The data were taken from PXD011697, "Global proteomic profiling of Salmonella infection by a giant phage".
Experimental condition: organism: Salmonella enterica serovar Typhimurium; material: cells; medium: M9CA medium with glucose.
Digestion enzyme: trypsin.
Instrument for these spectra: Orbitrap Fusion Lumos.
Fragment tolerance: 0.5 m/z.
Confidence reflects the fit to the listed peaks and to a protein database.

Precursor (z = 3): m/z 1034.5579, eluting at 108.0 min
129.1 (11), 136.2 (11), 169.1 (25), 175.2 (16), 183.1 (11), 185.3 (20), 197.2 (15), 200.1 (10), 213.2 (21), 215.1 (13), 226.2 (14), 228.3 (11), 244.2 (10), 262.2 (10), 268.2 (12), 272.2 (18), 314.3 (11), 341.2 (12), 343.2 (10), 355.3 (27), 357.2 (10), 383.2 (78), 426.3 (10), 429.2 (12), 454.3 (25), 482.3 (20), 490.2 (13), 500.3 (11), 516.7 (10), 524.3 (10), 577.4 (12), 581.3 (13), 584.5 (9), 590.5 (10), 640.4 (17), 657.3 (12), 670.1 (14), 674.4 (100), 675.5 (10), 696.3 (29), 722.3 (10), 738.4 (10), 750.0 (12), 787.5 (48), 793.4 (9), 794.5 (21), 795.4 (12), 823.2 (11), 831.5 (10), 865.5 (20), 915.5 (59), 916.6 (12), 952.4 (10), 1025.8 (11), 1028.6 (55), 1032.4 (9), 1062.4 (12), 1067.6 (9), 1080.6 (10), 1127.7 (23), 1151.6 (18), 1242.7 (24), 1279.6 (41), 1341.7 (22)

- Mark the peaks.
  y1 +R (175.2) | y5 (577.4) | y6 +P (674.4) | y7 +L (787.5) | y8 +Q (915.5) | y9 +I (1028.6) | y10 +V (1127.7) | y11 +D (1242.7) | y12 +V (1341.7) | b2 +VI (213.2) | b3 +T (314.3) | b4 +D (429.2) | b7 +VHE (794.5) | b8 +A (865.5) | b9 +S (952.4) | b10 +Q (1080.6) | b11 +A (1151.6) | b12 +Q (1279.6) | b12++ (640.4) | b14++ +PV (738.4) | b16++ +AD (831.5) | y2-H2O (228.3) | y3-H2O (341.2) | y6-NH3 (657.3) | a2 (185.3) | y6 M+1 (675.5) | b7 M+1 (795.4) | y8 M+1 (916.6)

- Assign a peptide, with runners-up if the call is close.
  VITDVHEASQAQPVADVVDVIQLPAFLAR
ID confidence: very high, 99%